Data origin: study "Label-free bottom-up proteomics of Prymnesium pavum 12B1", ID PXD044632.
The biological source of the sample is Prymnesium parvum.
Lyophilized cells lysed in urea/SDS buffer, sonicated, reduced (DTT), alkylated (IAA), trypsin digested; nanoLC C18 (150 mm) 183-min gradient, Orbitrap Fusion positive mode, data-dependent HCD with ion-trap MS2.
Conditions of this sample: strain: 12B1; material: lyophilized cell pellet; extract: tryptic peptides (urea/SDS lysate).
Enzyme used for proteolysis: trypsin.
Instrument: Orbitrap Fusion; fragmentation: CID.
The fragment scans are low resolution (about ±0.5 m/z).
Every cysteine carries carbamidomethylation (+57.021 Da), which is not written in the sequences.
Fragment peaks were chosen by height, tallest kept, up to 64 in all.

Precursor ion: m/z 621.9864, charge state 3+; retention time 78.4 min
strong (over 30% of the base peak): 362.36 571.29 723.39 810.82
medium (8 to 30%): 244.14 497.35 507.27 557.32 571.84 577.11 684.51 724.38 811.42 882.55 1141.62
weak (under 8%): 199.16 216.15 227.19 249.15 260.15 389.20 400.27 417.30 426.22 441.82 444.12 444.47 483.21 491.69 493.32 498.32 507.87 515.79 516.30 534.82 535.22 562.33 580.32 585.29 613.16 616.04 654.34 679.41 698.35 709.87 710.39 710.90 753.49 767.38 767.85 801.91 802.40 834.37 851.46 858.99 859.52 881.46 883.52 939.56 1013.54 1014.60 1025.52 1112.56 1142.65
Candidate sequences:
1) SDLKLPVEMQPEPPGAR (99%)
Monoisotopic mass: 1862.9560 Da
Precursor mass error: -10.0 ppm
Bonds covered: 8 of 16
Source protein: Translation initiation factor 5A C-terminal domain-containing protein (AB1Y20_016830, A0AB34IC86)
Protein positions: 155-171
Residues the ladder does not order: S1-K4, P6-V7, P11-E12, P14-R17
Fragment assignments:
400.27: y4
497.35: y5
249.15: y5++
723.39: y7
362.36: y7++
851.46: y8
491.69: y9++
710.90: y13++
557.32: b5
753.49: b7
882.55: b8
441.82: b8++
1013.54: b9
507.27: b9++
1141.62: b10
571.29: b10++
684.51: b12++
724.38: y7 M+1
883.52: b8 M+1
1014.60: b9 M+1
1142.65: b10 M+1